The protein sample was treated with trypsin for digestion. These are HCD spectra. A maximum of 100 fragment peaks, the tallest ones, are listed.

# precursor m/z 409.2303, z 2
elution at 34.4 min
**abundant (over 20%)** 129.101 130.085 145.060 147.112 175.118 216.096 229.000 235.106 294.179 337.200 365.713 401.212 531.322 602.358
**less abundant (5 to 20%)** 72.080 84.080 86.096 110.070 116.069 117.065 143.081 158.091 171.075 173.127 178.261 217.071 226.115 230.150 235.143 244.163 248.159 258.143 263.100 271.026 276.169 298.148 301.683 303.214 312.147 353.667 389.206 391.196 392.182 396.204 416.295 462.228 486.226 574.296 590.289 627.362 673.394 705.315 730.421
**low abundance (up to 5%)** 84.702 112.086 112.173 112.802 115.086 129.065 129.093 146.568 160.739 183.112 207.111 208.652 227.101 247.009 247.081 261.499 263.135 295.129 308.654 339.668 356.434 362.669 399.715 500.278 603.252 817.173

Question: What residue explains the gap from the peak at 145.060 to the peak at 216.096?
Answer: The step is 71.036; alanine (A) has residue mass 71.037 and matches it.

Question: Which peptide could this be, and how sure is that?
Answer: SGAADIKR
Estimated probability: 99%

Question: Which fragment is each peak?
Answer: 175.118 -> y1, 303.214 -> y2, 416.295 -> y3, 531.322 -> y4, 602.358 -> y5, 301.683 -> y5++, 673.394 -> y6, 337.200 -> y6++, 730.421 -> y7, 365.713 -> y7++, 145.060 -> b2, 216.096 -> b3, 158.091 -> y1-NH3, 117.065 -> a2, 84.080 -> immonium K-NH3, 86.096 -> immonium L/I, 112.086 -> immonium R-NH3

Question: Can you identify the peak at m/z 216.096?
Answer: The identity of the m/z 216.096 peak is b3: the first 3 residues (SGA), charge 1+.